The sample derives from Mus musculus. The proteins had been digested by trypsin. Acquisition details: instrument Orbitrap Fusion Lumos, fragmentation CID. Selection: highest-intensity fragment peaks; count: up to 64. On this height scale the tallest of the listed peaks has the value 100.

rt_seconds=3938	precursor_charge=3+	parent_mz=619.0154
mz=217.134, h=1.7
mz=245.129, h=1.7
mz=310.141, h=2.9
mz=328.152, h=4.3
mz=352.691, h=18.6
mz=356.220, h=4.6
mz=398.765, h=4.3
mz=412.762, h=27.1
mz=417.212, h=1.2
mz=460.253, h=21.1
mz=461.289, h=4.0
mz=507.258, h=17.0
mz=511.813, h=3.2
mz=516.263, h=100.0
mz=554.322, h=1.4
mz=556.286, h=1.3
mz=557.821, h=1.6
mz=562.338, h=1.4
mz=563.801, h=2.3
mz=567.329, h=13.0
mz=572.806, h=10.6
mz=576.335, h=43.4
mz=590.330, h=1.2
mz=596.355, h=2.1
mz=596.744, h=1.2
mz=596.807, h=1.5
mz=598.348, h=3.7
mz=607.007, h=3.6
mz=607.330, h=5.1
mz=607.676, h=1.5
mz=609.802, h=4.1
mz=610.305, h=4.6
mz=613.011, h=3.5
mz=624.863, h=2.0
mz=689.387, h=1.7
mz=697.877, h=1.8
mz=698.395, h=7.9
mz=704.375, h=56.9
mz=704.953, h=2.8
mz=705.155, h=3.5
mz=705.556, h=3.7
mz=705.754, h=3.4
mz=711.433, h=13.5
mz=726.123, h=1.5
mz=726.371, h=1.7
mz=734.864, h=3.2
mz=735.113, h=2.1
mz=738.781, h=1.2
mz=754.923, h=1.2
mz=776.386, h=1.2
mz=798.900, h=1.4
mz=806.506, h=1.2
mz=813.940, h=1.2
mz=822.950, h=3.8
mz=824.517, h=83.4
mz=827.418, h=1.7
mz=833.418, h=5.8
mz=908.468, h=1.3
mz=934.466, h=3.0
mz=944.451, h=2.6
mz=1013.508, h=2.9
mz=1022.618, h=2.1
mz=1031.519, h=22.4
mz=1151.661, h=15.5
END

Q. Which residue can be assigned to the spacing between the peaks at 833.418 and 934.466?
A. The peaks are 101.048 apart, matching threonine (T) with residue mass 101.048.

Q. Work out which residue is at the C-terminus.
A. R, arginine.

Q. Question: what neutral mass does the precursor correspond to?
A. By the relation M = (m/z − 1.00728) × 3, M is 1854.024 Da.

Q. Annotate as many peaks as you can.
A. 217.134 (int(PF-28)), 245.129 (int(PF)), 310.141 (int(PTE-18)), 328.152 (int(PTE)), 352.691 (y6^2), 356.220 (b6^2), 412.762 (b7^2), 417.212 (y7^2), 460.253 (y4), 461.289 (b4), 507.258 (y9-18^2), 511.813 (b9^2), 516.263 (y9^2), 563.801 (y10-18^2), 567.329 (b10-18^2), 572.806 (y10^2), 576.335 (b10^2), 598.348 (b5), 613.011 (parent-18^3), 624.863 (b11^2), 689.387 (b12-18^2), 697.877 (y12^2), 698.395 (b12^2), 704.375 (y6), 711.433 (b6), 806.506 (b7-18), 813.940 (y14-18^2), 822.950 (y14^2), 824.517 (b7), 833.418 (y7), 934.466 (y8), 1013.508 (y9-18), 1022.618 (b9), 1031.519 (y9), 1151.661 (b10)

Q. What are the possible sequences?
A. PLHLHIIPTEPFPTSR
Reliability: 99%

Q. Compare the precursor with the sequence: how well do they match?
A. The m/z calculates to 619.0123, so the error is +4.9 ppm.

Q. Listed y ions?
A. y4, y6, y7, y8, y9, y10, y12 and y14.

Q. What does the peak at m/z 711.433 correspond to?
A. The peak at m/z 711.433 is b6: the first 6 residues (PLHLHI), charge 1+.

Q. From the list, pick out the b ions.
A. b4, b5, b6, b7, b9, b10, b11 and b12.